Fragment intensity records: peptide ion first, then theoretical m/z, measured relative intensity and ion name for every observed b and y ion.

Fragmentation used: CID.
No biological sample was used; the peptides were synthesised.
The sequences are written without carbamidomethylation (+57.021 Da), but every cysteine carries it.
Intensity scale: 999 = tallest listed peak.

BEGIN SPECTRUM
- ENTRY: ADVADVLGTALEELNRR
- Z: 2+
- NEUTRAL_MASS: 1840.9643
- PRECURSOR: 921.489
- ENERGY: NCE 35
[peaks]
472.204  10 "b5"
558.347  30 "y4"
571.272  20 "b6"
579.815  30 "y10 2+"
636.357  20 "y11 2+"
685.891  659 "y12 2+"
687.390  130 "y5"
743.405  40 "y13 2+"
828.457  999 "y15 2+"
913.463  40 "b10"
1000.553  10 "y8"
1158.623  20 "y10"
1667.860  20 "b16"
END SPECTRUM

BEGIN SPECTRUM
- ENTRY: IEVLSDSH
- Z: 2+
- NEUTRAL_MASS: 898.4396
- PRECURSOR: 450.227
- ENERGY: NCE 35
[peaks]
156.077  40 "y1"
243.109  739 "y2"
329.164  30 "y6 2+"
342.202  270 "b3"
358.136  60 "y3"
393.685  20 "y7 2+"
445.168  50 "y4"
455.286  10 "b4"
542.318  30 "b5"
558.252  360 "y5"
657.345  999 "b6"
744.377  30 "b7"
786.363  50 "y7"
END SPECTRUM

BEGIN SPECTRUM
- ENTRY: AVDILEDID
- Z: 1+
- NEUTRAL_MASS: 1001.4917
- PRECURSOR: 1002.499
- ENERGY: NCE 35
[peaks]
399.224  20 "b4"
512.308  40 "b5"
604.282  30 "y5"
641.350  50 "b6"
717.367  10 "y6"
756.377  280 "b7"
869.461  999 "b8"
END SPECTRUM

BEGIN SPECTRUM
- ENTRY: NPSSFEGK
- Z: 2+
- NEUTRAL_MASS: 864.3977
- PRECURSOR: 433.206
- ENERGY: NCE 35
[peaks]
147.113  10 "y1"
204.134  360 "y2"
212.103  170 "b2"
299.135  20 "b3"
327.658  40 "y6 2+"
333.177  100 "y3"
376.185  999 "y7 2+"
386.167  80 "b4"
480.245  110 "y4"
567.277  230 "y5"
654.309  370 "y6"
662.278  150 "b6"
751.362  40 "y7"
END SPECTRUM

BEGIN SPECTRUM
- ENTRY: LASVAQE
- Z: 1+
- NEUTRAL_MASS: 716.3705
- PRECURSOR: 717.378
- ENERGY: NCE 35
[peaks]
276.119  300 "y2"
347.156  400 "y3"
371.229  120 "b4"
442.266  430 "b5"
446.225  190 "y4"
533.257  599 "y5"
570.325  999 "b6"
604.294  20 "y6"
END SPECTRUM

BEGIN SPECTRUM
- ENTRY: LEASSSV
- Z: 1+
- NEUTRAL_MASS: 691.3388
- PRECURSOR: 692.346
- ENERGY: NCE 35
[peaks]
205.118  40 "y2"
243.134  222 "b2"
292.150  71 "y3"
314.171  353 "b3"
379.182  232 "y4"
401.203  565 "b4"
450.219  767 "y5"
488.235  575 "b5"
575.267  999 "b6"
579.262  50 "y6"
END SPECTRUM

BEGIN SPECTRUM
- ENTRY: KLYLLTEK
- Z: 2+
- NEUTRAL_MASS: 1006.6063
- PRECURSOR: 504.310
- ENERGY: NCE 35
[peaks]
147.113  20 "y1"
242.186  60 "b2"
276.155  20 "y2"
377.203  120 "y3"
405.250  30 "b3"
490.287  100 "y4"
518.334  40 "b4"
603.371  200 "y5"
631.418  70 "b5"
732.465  40 "b6"
766.435  999 "y6"
861.508  140 "b7"
879.519  909 "y7"
END SPECTRUM

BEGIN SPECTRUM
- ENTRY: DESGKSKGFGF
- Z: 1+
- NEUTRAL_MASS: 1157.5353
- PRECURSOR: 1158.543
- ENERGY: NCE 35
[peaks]
389.130  20 "b4"
427.198  10 "y4"
517.225  120 "b5"
555.293  320 "y5"
604.257  250 "b6"
642.325  500 "y6"
732.352  559 "b7"
770.420  120 "y7"
789.374  170 "b8"
827.441  200 "y8"
914.473  629 "y9"
936.442  999 "b9"
993.464  450 "b10"
1043.516  939 "y10"
END SPECTRUM

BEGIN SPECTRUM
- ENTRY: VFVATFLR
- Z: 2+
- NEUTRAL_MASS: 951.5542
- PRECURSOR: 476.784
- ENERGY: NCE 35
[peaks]
175.119  20 "y1"
247.144  539 "b2"
288.203  40 "y2"
346.213  230 "b3"
353.716  30 "y6 2+"
417.250  110 "b4"
427.250  30 "y7 2+"
435.271  120 "y3"
518.297  40 "b5"
536.319  230 "y4"
607.356  490 "y5"
665.366  20 "b6"
706.425  999 "y6"
778.450  20 "b7"
853.493  30 "y7"
END SPECTRUM

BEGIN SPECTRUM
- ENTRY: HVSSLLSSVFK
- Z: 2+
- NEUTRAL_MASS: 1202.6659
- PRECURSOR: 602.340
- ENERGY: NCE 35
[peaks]
237.135  300 "b2"
294.181  50 "y2"
324.167  20 "b3"
393.250  20 "y3"
480.282  30 "y4"
524.283  40 "b5"
567.314  60 "y5"
637.367  40 "b6"
680.398  60 "y6"
724.399  20 "b7"
793.482  70 "y7"
811.431  10 "b8"
880.514  80 "y8"
910.499  40 "b9"
967.546  999 "y9"
1057.568  60 "b10"
1066.614  120 "y10"
END SPECTRUM

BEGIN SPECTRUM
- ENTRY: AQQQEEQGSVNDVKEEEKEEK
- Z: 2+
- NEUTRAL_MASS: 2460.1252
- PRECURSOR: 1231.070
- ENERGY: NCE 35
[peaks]
405.198  50 "y3"
456.220  20 "b4"
533.293  170 "y4"
585.263  70 "b5"
662.336  170 "y5"
714.305  70 "b6"
771.363  20 "b14 2+"
791.378  150 "y6"
810.392  30 "y14 2+"
842.364  110 "b7"
899.385  80 "b8"
900.406  20 "b16 2+"
920.421  310 "y7"
938.942  50 "y16 2+"
964.927  20 "b17 2+"
986.417  120 "b9"
1003.463  60 "y17 2+"
1028.974  30 "b18 2+"
1048.516  450 "y8"
1067.493  240 "y18 2+"
1085.486  220 "b10"
1093.496  320 "b19 2+"
1131.522  120 "y19 2+"
1147.584  999 "y9"
1158.017  500 "b20 2+"
1195.551  60 "y20 2+"
1199.529  40 "b11"
1262.611  140 "y10"
1314.556  270 "b12"
1376.654  310 "y11"
1413.624  80 "b13"
1475.722  120 "y12"
1541.719  30 "b14"
1562.754  140 "y13"
1619.776  310 "y14"
1670.762  80 "b15"
1747.834  80 "y15"
1799.804  180 "b16"
1876.877  90 "y16"
1928.847  110 "b17"
END SPECTRUM

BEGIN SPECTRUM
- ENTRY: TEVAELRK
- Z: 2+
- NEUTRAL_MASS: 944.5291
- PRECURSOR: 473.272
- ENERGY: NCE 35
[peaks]
147.113  30 "y1"
231.098  709 "b2"
303.214  60 "y2"
308.692  30 "y5 2+"
330.166  190 "b3"
358.227  819 "y6 2+"
400.219  40 "b7 2+"
401.203  50 "b4"
416.298  270 "y3"
422.748  130 "y7 2+"
530.246  40 "b5"
545.341  350 "y4"
616.378  939 "y5"
643.330  10 "b6"
715.446  999 "y6"
799.431  140 "b7"
844.489  10 "y7"
END SPECTRUM